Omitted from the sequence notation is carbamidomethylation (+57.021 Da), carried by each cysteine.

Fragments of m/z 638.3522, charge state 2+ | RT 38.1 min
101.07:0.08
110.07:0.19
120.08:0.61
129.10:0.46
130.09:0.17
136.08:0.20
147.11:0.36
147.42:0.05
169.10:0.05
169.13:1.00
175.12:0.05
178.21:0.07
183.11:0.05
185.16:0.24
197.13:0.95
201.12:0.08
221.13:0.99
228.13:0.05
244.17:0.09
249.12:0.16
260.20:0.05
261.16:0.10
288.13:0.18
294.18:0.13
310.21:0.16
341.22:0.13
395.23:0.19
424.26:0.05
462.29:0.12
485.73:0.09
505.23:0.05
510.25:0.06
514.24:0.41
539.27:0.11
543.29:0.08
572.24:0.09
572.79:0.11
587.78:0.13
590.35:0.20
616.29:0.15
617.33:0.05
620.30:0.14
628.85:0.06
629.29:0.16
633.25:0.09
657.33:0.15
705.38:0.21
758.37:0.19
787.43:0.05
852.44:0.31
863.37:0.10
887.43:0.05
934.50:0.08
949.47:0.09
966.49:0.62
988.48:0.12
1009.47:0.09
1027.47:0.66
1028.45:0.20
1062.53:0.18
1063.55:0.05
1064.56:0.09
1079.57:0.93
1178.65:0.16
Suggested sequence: PVINFDGATTLK
Certainty: 99%
PTMs: none
Theoretical neutral mass: 1274.6871 Da
Mass error: +2.2 ppm
Explained intensity: 50%
Measured neutral mass: 1274.690 Da
Termini: one end was not made by the enzyme
Stretches of unproven order: G7-A8
Ions assigned: 147.11 [y1]; 260.20 [y2]; 462.29 [y4]; 590.35 [y6]; 705.38 [y7]; 852.44 [y8]; 966.49 [y9]; 1079.57 [y10]; 1178.65 [y11]; 197.13 [b2]; 310.21 [b3]; 424.26 [b4]; 129.10 [y1-H2O]; 130.09 [y1-NH3]; 949.47 [y9-NH3]; 1062.53 [y10-NH3]; 169.13 [a2]; 228.13 [internal IN]; 120.08 [imm. F]; 1063.55 [y10-NH3 isotope]

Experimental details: The sample: run type: standard; material: synthetic tryptic peptide pool. The measurements used Orbitrap Fusion ETD as the mass spectrometer and HCD for fragmentation. Source: synthetic peptides.